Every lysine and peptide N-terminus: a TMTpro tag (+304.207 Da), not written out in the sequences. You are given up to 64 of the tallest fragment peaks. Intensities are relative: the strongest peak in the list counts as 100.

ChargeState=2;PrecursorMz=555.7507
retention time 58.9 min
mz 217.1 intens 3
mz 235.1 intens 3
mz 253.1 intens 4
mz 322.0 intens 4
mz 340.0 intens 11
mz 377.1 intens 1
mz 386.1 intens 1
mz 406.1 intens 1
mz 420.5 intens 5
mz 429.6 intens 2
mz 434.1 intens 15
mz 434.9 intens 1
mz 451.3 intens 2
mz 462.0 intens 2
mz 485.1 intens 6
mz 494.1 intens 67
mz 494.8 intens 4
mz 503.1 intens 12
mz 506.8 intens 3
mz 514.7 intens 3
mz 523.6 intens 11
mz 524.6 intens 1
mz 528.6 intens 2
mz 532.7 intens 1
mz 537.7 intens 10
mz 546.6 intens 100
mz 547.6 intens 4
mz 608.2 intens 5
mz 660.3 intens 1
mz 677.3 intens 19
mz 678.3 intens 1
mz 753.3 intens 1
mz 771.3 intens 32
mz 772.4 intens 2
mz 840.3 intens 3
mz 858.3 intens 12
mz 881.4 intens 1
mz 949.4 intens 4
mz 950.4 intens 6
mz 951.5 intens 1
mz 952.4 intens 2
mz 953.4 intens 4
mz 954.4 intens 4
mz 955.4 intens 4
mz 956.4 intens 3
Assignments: 253.1 is y2 +M[Oxidation]S, 340.0 is y3 +S, 503.1 is y4 +Y, 608.2 is b3 +DST, 771.3 is b4 +Y, 858.3 is b5 +S, 235.1 is y2-H2O, 322.0 is y3-H2O, 485.1 is y4-H2O, 753.3 is b4-H2O, 840.3 is b5-H2O, 546.6 is parent-H2O(2+), 772.4 is b4 M+1
Sequences that fit: {"DSTYSM[Oxidation]S": 0.99}
Mass error: -0.3 ppm
Measured neutral mass: 1109.487 Da
Termini: one end was not made by the enzyme

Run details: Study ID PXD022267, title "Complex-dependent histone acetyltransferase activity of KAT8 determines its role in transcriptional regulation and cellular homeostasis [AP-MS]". Sample from Homo sapiens. Sample details: strain: THP-1; material: cells, anti-FLAG immunoprecipitate; treatment: anti-FLAG pull-down; mixed bait: parental, FLAG-KANSL2, FLAG-KANSL3, FLAG-KAT8. For digestion, trypsin was used. Mass spectrometer: Orbitrap Fusion Lumos. Fragmentation method: CID. Low-resolution MS/MS; allow 0.5 m/z on fragment masses.